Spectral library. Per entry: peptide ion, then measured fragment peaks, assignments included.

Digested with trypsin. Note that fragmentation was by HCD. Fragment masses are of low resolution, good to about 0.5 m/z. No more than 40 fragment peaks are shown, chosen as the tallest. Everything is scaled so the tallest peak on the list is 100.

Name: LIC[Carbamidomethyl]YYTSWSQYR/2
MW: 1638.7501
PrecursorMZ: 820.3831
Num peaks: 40
133.00 49
136.04 14 imm Y
158.06 9 y1-NH3
159.15 7
175.13 25 y1
199.12 61 a2
201.06 11
205.03 9
227.12 21 b2
229.08 7
274.05 14
296.09 79
321.13 8 y2-NH3
324.07 20
338.16 8 y2
387.15 19 b3
446.15 20
447.19 12
466.21 12 y3
487.07 21
553.19 26 y4
554.10 8 y4+i
739.27 35 y5
826.33 60 y6
827.28 12 y6+i
927.36 89 y7
928.34 28 y7+i
994.43 16
1072.36 8 y8-H2O
1090.47 100 y8
1091.43 30 y8+i
1092.48 8
1193.56 17
1194.47 16
1235.53 8 y9-H2O
1253.49 71 y9
1254.48 25 y9+i
1413.47 79 y10
1414.46 35 y10+i
1415.51 10
Match confidence: 99%

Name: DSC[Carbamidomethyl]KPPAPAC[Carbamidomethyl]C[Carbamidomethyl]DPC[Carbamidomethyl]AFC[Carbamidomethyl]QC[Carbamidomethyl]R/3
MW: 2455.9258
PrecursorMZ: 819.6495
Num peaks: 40
169.01 10
175.01 12 y1
178.05 81
186.95 10
209.97 93
230.06 11
244.09 10
261.97 16
289.07 10
329.02 13
349.01 21
370.89 9
513.15 10
579.76 9
604.06 16
605.25 11
623.14 31 y4
624.36 11
644.27 12
665.19 12
691.21 10
756.28 25 b7
757.10 9 b7+i
770.10 10 y5
770.42 17
841.27 22 y6
842.43 9 y6+i
869.30 37
924.33 14 b9
967.39 12
983.81 13 y16^2
1001.28 13 y7
1002.34 14
1066.35 19 b10-H2O
1081.36 17 y8-NH3
1098.38 100 y8
1099.29 19 y8+i
1100.34 12
1213.40 13 y9
1403.39 12
Match confidence: 99%

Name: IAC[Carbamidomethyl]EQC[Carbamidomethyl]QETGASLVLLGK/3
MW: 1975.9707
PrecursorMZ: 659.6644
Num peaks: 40
147.07 34 y1
157.08 47 a2
159.03 42
173.04 28 b3^2
185.13 70 b2
186.07 32
198.13 30
199.03 42
204.09 98 y2
213.16 36
240.98 35
258.06 35
272.04 35
289.07 58
290.15 52
300.09 28 y3-NH3
301.75 26 b5^2
317.15 87 y3
318.04 30
345.11 64 b3
383.09 36
400.06 37
401.03 30
410.15 32
418.13 100
430.22 85 y4
431.18 49
442.24 24
523.14 26
529.37 70 y5
530.23 37
541.14 37
602.22 59 b5
642.33 34 y6
729.37 62 y7
730.47 38 y7+i
857.43 51 y9
858.53 93
958.56 48 y10
959.53 39
Match confidence: 99%